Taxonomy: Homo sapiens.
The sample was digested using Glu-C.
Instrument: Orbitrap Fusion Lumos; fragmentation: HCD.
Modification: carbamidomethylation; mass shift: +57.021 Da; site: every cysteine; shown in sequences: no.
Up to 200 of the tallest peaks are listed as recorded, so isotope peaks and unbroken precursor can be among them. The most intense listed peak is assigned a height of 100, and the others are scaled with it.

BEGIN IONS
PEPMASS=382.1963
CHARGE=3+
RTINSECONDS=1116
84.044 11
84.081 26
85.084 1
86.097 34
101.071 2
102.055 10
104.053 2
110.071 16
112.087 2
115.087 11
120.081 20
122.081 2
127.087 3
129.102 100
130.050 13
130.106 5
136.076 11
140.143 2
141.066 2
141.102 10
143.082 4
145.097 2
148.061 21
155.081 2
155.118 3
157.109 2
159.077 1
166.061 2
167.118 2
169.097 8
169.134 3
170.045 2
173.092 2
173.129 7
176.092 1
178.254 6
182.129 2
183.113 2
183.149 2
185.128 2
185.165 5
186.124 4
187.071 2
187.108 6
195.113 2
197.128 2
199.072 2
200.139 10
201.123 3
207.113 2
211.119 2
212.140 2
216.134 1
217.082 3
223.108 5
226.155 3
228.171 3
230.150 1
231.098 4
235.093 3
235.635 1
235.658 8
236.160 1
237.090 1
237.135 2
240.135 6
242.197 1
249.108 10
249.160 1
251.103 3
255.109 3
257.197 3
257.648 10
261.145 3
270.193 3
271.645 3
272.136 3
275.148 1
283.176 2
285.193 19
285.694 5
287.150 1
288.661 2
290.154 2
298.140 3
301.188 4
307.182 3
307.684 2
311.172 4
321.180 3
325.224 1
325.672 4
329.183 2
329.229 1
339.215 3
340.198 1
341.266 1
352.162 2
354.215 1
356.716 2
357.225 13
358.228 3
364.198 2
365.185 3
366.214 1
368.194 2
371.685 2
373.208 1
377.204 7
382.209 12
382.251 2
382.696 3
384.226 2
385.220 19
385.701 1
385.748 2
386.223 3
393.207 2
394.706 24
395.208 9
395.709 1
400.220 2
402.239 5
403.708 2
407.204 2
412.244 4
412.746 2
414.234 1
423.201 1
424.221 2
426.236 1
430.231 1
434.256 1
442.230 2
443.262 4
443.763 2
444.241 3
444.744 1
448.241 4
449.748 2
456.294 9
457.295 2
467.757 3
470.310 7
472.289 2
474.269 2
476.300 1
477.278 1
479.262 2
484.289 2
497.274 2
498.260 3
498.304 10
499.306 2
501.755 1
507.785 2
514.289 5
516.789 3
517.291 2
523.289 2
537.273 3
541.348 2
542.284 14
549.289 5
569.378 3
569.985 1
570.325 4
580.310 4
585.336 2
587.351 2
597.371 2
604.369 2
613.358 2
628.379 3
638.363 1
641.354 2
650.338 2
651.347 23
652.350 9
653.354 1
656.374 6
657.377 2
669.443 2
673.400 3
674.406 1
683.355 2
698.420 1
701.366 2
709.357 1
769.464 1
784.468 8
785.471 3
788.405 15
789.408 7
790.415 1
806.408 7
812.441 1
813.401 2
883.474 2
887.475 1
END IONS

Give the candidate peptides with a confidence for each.
1) AADVHARYIE | high, 99%

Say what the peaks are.
mz,ion
148.061,y1
261.145,y2
580.310,y4
651.347,y5
788.405,y6
394.706,y6++
887.475,y7
444.241,y7++
501.755,y8++
537.273,y9++
143.082,b2
130.050,y1-H2O
385.701,y6-H2O++
115.087,a2
352.162,int. DVH
423.201,int. ADVH
84.044,E-H2O immonium
86.097,L/I immonium
102.055,E immonium
110.071,H immonium
112.087,R-NH3 immonium
136.076,Y immonium
395.208,y6++ iso1
395.709,y6++ iso2
444.744,y7++ iso1
652.350,y5 iso1
653.354,y5 iso2
789.408,y6 iso1
790.415,y6 iso2

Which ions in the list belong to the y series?
y1, y2, y4, y5, y6, y7, y8 and y9.

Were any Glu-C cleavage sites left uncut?
No, none.

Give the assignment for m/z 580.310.
For m/z 580.310, the assignment is y4: the last 4 residues (RYIE), charge 1+.

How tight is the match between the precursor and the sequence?
A theoretical m/z of 382.1964 puts the error at -0.2 ppm.